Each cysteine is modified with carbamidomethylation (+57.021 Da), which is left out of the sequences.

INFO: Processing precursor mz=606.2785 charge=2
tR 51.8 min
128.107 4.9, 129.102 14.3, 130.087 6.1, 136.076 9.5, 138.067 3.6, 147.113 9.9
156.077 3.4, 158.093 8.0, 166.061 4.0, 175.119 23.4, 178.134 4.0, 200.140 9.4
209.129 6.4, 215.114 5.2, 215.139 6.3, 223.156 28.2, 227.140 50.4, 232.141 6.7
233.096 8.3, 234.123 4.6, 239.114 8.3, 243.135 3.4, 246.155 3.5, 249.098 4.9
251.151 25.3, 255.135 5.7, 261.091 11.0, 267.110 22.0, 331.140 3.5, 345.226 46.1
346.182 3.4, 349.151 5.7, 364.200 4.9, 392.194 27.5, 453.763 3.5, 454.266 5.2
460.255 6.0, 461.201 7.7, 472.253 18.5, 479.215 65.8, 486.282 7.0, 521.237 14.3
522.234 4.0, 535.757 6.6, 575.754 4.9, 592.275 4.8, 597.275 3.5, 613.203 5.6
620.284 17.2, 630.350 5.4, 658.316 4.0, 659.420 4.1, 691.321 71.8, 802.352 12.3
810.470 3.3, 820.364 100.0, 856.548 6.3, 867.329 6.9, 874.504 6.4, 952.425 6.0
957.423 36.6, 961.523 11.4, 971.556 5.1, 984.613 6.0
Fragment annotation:
175.12: y1 +R
232.14: y2 +G
345.23: y3 +L
460.26: y4 +D
620.28: y5 +C
691.32: y6 +A
820.36: y7 +E
957.42: y8 +H
479.22: y8²⁺
535.76: y9²⁺ +L
255.14: b2 +(+26)-DL
392.19: b3 +H
521.24: b4 +E
592.28: b5 +A
867.33: b7 +CD
158.09: y1-NH3
215.11: y2-NH3
802.35: y7-H2O
227.14: a2
364.20: a3
597.28: precursor-H2O²⁺
223.16: internal LH-CO
239.11: internal HE-CO
249.10: internal HE-H2O
251.15: internal LH
267.11: internal HE
Shortlist:
1. (+26)-DLHEACDLGR (0.90)
Monoisotopic mass: 1210.5401 Da
Precursor mass error: +2.0 ppm
Matched intensity: 72%
Bonds covered: 9 of 9
Neutral mass: 1210.542 Da
Stretches of unproven order: none

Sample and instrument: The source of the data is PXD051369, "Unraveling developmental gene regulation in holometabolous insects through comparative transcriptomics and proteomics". The sample was taken from Bombyx mori. Sample conditions: material: whole animal; time: pupa, day 3 post-pupation; stage: pupa. Protease used: trypsin. Instrument: Orbitrap Exploris 480, HCD.